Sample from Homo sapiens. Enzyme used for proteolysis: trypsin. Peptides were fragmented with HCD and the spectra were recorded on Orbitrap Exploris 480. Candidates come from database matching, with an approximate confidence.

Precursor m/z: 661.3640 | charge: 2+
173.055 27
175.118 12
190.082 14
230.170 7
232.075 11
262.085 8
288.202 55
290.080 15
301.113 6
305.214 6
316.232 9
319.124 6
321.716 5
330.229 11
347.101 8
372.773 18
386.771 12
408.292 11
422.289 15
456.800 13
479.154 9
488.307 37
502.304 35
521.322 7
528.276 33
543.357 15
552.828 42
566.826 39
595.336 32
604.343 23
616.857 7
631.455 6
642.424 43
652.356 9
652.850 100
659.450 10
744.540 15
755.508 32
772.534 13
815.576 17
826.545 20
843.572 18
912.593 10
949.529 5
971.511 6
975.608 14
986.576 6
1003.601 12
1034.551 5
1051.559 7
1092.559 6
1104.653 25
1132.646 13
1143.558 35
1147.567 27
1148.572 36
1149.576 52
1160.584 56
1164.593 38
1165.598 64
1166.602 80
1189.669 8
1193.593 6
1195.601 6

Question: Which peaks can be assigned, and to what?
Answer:
y2-NH3	173.055
y2	190.082
y3-H2O	301.113
intact tag	305.214
y3	319.124
internal-C[+57.0215]EG	347.101
b4^2	386.771
b5^2	422.289
y4	479.154
b6^2	502.304
b2-NH3	543.357
b7^2	566.826
b8^2	595.336
a3	631.455
b3-NH3	642.424
prec-H2O^2	652.356
prec-NH3^2	652.850
b3	659.450
a4	744.540
b4-NH3	755.508
b4	772.534
a5	815.576
b5-NH3	826.545
b5	843.572
a6	975.608
b6-NH3	986.576
b6	1003.601
a7	1104.653
b7	1132.646
b8	1189.669

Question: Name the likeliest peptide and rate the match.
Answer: [+304.2071]-RVVIAC[+57.0215]EGN, high

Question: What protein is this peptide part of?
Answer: Ribonuclease 4 (RNASE4, P34096), residues 130 to 138.

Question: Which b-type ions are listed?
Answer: b3, b4, b5, b6, b7 and b8.

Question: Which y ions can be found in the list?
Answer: y2, y3 and y4.